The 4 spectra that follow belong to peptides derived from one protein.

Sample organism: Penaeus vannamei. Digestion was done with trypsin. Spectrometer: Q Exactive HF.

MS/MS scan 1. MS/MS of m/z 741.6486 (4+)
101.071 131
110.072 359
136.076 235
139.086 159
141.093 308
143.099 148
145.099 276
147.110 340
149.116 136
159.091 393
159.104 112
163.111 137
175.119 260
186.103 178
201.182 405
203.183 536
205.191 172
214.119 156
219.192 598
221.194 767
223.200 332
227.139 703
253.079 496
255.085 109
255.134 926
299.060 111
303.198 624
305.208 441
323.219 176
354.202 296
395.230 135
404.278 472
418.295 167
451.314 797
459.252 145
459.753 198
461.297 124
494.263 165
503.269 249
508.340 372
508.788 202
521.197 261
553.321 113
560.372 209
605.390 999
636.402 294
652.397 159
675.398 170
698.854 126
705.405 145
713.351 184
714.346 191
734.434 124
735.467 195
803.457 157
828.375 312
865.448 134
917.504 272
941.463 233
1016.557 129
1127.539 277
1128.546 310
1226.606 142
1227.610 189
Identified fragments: 451.314 is y1 +K(+304.21); 508.340 is y2 +G; 605.390 is y3 +P; 303.198 is y3++; 734.434 is y4 +E; 404.278 is b1 +(+304.21)-V; 461.297 is b2 +G; 560.372 is b3 +V; 675.398 is b4 +D; 803.457 is b5 +Q; 917.504 is b6 +N; 1016.557 is b7 +V; 101.071 is Q immonium; 159.091 is W immonium
Ranked matches:
#1 (+304.21)-VGVDQNVDASQVNVWGSGLEPGK(+304.21) 99%

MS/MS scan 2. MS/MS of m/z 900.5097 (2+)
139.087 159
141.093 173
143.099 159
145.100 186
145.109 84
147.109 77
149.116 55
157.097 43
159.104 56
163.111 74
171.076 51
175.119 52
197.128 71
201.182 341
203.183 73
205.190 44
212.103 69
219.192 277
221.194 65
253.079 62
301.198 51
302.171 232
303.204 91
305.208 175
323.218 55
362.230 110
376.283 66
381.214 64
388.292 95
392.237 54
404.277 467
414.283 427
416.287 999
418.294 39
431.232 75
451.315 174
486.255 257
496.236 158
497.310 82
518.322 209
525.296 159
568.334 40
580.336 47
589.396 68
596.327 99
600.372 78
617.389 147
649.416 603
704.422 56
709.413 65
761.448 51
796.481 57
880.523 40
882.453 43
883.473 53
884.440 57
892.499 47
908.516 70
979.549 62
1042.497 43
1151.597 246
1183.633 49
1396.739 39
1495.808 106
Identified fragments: 451.315 is y1 +K(+304.21); 649.416 is y3 +PT; 892.499 is y6 +AGD; 1183.633 is y9 +SGF; 1396.739 is y11 +NV; 404.277 is b1 +(+304.21)-V; 518.322 is b2 +N; 617.389 is b3 +V; 704.422 is b4 +S; 761.448 is b5 +G; 908.516 is b6 +F; 979.549 is b7 +A; 1151.597 is b9 +GD; 600.372 is b3-NH3; 376.283 is a1; 589.396 is a3
Ranked matches:
#1 (+304.21)-VNVSGFAGDPTK(+304.21) 99%

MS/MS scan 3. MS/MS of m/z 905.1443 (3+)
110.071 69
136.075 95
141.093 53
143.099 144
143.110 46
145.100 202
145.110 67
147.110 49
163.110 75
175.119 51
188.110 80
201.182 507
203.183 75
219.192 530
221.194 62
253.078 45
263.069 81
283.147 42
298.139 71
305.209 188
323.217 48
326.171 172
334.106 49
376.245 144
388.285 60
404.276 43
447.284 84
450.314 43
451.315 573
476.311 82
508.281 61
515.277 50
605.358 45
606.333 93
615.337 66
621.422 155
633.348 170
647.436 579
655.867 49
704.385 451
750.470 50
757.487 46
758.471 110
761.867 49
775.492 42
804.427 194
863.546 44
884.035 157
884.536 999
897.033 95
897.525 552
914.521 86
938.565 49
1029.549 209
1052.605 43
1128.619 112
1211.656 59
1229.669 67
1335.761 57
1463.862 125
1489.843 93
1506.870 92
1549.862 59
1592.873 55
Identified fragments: 451.315 is y1 +K(+304.21); 647.436 is y3 +PV; 775.492 is y4 +Q; 938.565 is y5 +Y; 1052.605 is y6 +N; 376.245 is b1 +(+304.21)-A; 447.284 is b2 +A; 633.348 is b4 +GE; 704.385 is b5 +A; 914.521 is b7 +PL; 1029.549 is b8 +D; 1128.619 is b9 +V; 1229.669 is b10 +T; 757.487 is y4-H2O; 758.471 is y4-NH3; 615.337 is b4-H2O; 1211.656 is b10-H2O; 476.311 is a3; 605.358 is a4; 298.139 is int(EAP); 326.171 is int(PLD); 334.106 is int(M(+15.99)DA); 136.075 is Y immonium; 305.209 is whole tag
Ranked matches:
#1 (+304.21)-AAGEAPLDVTVM(+15.99)DANYQPVK(+304.21) 99%

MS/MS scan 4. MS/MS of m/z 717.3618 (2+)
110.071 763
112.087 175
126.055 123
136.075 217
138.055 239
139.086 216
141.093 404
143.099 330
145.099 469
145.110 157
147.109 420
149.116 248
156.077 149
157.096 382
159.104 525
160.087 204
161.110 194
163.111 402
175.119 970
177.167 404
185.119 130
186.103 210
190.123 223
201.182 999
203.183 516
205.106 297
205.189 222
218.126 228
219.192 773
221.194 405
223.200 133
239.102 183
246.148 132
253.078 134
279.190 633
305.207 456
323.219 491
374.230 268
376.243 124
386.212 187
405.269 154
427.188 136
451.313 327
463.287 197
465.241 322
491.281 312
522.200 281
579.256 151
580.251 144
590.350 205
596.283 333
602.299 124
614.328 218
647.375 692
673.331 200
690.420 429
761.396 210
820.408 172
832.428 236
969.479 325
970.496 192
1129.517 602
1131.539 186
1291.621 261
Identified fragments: 175.119 is y1 +R; 614.328 is y6; 761.396 is y7 +F; 832.428 is y8 +A; 969.479 is y9 +H; 465.241 is b1 +(+304.21)-C(+57.02); 602.299 is b2 +H; 673.331 is b3 +A; 820.408 is b4 +F; 110.071 is H immonium; 112.087 is R-NH3 immonium
Ranked matches:
#1 (+304.21)-C(+57.02)HAFGPGLDR 98%

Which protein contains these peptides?
Putative filamin-A isoform X3 (C7M84_021887, A0A423U897).

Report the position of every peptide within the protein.
VNVSGFAGDPTK (225-236), AAGEAPLDVTVMDANYQPVK (552-571), CHAFGPGLDR (830-839), VGVDQNVDASQVNVWGSGLEPGK (912-934).

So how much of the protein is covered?
That is 65 of 1026 residues, so 6%.